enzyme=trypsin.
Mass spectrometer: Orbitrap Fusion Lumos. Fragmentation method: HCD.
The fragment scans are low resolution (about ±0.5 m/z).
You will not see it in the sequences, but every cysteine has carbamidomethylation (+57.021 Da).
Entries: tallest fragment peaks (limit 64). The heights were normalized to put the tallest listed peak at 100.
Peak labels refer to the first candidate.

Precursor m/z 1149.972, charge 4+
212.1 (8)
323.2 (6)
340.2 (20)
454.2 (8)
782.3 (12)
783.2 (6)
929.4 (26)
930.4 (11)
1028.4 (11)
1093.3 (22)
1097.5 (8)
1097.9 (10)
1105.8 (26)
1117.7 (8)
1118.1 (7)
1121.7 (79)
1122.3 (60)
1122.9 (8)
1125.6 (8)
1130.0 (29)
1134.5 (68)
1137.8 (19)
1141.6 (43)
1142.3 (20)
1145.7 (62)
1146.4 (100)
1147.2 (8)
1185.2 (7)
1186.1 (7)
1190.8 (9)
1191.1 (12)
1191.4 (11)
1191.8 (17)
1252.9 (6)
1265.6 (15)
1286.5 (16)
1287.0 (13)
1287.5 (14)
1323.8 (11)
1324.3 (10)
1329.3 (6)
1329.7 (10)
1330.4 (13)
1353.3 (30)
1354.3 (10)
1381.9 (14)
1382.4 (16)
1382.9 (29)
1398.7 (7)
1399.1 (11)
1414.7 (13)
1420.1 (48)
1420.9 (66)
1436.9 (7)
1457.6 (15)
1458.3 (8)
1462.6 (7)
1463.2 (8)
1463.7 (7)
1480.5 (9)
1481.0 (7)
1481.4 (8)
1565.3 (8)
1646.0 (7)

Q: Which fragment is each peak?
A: 212.1 [b_2] | 323.2 [b_3-NH3] | 340.2 [b_3] | 454.2 [b_4] | 782.3 [y_6] | 783.2 [y_6 M+1] | 929.4 [y_7] | 930.4 [y_7 M+1] | 1028.4 [y_8] | 1145.7 [precursor-H2O++++] | 1191.1 [y_29+++] | 1191.8 [y_18++] | 1252.9 [y_31+++] | 1286.5 [y_10] | 1329.7 [y_20++] | 1381.9 [y_35+++] | 1420.1 [y_36+++] | 1436.9 [y_22++] | 1462.6 [y_37+++] | 1480.5 [y_23++] | 1565.3 [y_25++]

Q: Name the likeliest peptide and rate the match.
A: NPQNSAQTADGSHCAVSDVEM(+15.99)QEHYDEFFEEVFTEM(+15.99)EEK (99%)

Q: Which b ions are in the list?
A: b2, b3 and b4.

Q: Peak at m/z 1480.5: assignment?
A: Peak at m/z 1480.5, assigned y_23++: the last 23 residues (SDVEMQEHYDEFFEEVFTEMEEK), charge 2+.